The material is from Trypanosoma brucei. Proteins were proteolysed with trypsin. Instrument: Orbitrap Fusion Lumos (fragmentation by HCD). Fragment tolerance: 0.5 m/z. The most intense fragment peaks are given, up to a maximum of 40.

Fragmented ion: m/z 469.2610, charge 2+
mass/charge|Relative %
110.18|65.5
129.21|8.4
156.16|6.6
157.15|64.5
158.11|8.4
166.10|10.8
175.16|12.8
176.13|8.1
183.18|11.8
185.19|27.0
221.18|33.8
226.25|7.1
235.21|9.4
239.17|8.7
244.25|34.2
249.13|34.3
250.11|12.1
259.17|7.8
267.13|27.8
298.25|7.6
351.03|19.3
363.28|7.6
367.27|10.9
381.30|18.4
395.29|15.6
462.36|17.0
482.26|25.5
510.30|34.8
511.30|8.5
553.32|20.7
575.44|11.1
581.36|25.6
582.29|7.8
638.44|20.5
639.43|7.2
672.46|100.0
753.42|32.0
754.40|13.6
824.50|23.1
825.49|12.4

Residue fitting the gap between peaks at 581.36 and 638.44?
For a gap of 57.08, the match is glycine (G), with residue mass 57.02.

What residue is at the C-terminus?
Lysine, i.e. K.

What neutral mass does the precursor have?
In daltons, 936.507, from (m/z − 1.00728) × 2.

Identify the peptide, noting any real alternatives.
LADGSLHPK (secure, 99%)

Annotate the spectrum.
110.18 -> immonium H; 129.21 -> y1-H2O; 157.15 -> a2; 185.19 -> b2; 226.25 -> y2-H2O; 244.25 -> y2; 363.28 -> y3-H2O; 381.30 -> y3; 581.36 -> y5; 582.29 -> y5 isotope; 638.44 -> y6; 639.43 -> y6 isotope; 753.42 -> y7; 754.40 -> y7 isotope; 824.50 -> y8; 825.49 -> y8 isotope